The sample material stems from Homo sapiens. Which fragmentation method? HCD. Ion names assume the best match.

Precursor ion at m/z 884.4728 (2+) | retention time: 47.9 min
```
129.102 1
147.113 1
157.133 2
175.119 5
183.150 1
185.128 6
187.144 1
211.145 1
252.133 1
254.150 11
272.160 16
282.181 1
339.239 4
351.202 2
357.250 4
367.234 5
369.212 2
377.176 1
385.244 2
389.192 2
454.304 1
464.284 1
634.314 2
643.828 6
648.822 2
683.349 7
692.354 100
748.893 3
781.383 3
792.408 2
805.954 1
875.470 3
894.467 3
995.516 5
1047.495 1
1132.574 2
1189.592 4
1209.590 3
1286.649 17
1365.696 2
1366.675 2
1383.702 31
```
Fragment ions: 175.119 (y1); 377.176 (y3); 634.314 (y6); 781.383 (y7); 894.467 (y8); 995.516 (y9); 1132.574 (y10); 1189.592 (y11); 1286.649 (y12); 643.828 (y12++); 1383.702 (y13); 692.354 (y13++); 748.893 (y14++); 792.408 (y15++); 185.128 (b2); 272.160 (b3); 385.244 (b4); 1365.696 (y13-H2O); 1366.675 (y13-NH3); 683.349 (y13-H2O++); 254.150 (b3-H2O); 367.234 (b4-H2O); 464.284 (b5-H2O); 157.133 (a2); 357.250 (a4); 875.470 (prec-H2O++); 183.150 (internal LP-CO); 211.145 (internal LP); 252.133 (internal PPG); 369.212 (internal ASLP); 389.192 (internal PPGH)
Ranking:
  LASLPPGHTLFSGISDR	confident
Formula: C79H126N22O24
Intensity explained: 93%
Bond coverage: 12 of 16
From protein: DNA-directed RNA polymerase III subunit RPC5 (POLR3E, Q9NVU0)
Species: Homo sapiens
Neutral mass: 1766.931 Da